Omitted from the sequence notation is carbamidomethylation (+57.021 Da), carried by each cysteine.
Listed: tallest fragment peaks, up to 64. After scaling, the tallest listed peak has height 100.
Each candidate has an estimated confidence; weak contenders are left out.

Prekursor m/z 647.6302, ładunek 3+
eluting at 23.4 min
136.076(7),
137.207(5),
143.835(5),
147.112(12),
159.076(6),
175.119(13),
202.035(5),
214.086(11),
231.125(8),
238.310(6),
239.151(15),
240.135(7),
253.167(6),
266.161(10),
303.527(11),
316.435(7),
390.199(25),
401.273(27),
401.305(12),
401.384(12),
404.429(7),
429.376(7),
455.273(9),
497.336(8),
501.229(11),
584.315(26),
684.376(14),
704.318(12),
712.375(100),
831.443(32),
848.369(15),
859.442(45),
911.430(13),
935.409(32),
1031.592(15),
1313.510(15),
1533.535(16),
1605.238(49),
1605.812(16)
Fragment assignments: y1 (147.112), y3 (390.199), y6 (704.318), y8 (848.369), y9 (935.409), b4 (455.273), b5 (584.315), b6 (712.375), b7 (859.442), y4-17 (501.229), b2-17 (253.167), a6 (684.376), a7 (831.443)
Suggested sequence: LRANEQFM[+15.9949]SGSGEQNEK
Match confidence: 99%
Mods: oxidation on M8
Share of listed intensity explained: 52%
Backbone bonds with an ion: 9 of 16
Source protein: Kinesin heavy chain (A0A3Q0KBF8)
Protein positions: 702-718
Organism: Schistosoma mansoni
Observed mass: 1939.869 Da
Order not shown by the fragments: L1-N4, G10-S11, G12-Q14, N15-E16

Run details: The material is from Schistosoma mansoni. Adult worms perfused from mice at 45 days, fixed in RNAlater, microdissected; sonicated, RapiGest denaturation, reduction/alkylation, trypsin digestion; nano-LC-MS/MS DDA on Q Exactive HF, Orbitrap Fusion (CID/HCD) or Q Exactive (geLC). The sample: material: esophageal fragment; time: adult, 45 days after mouse infection. The protein sample was treated with trypsin for digestion.